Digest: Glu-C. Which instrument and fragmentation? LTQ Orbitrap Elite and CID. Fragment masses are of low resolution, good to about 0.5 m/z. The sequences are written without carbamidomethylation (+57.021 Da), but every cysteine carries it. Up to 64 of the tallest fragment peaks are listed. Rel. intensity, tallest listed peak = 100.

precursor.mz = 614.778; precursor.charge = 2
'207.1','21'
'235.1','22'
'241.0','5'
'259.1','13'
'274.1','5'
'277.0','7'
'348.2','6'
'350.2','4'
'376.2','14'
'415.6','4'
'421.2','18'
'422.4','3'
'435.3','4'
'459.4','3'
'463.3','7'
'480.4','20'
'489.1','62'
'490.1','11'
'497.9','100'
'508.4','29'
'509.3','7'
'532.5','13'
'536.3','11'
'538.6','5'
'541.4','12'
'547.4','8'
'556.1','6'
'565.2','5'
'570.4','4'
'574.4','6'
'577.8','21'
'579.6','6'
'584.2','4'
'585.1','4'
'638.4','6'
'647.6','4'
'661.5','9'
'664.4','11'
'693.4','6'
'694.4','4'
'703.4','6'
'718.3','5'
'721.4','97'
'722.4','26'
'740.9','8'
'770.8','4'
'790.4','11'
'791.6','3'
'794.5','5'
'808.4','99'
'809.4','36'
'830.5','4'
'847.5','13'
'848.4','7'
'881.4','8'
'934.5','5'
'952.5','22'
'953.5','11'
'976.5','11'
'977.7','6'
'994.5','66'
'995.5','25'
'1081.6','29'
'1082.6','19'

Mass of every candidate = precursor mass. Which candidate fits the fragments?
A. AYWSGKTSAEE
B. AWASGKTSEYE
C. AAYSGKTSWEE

Choose A, AYWSGKTSAEE. b and y ions matched: 20 for A, 4 for B and 7 for C.

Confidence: firm
Ions assigned: a2 = 207.1; b2 = 235.1; y2-H2O = 259.1; y2 = 277.0; y3 = 348.2; b3 = 421.2; y4 = 435.3; y9^2+ = 497.9; b4 = 508.4; b4 iso1 = 509.3; y5 = 536.3; b10^2+ = 541.4; b5-H2O = 547.4; b5 = 565.2; y6 = 664.4; b6 = 693.4; b6 iso1 = 694.4; y7-H2O = 703.4; y7 = 721.4; y7 iso1 = 722.4; y8-H2O = 790.4; b7 = 794.5; y8 = 808.4; y8 iso1 = 809.4; b8 = 881.4; b9-H2O = 934.5; b9 = 952.5; b9 iso1 = 953.5; y9-H2O = 976.5; y9-H2O iso1 = 977.7; y9 = 994.5; y9 iso1 = 995.5; b10 = 1081.6; b10 iso1 = 1082.6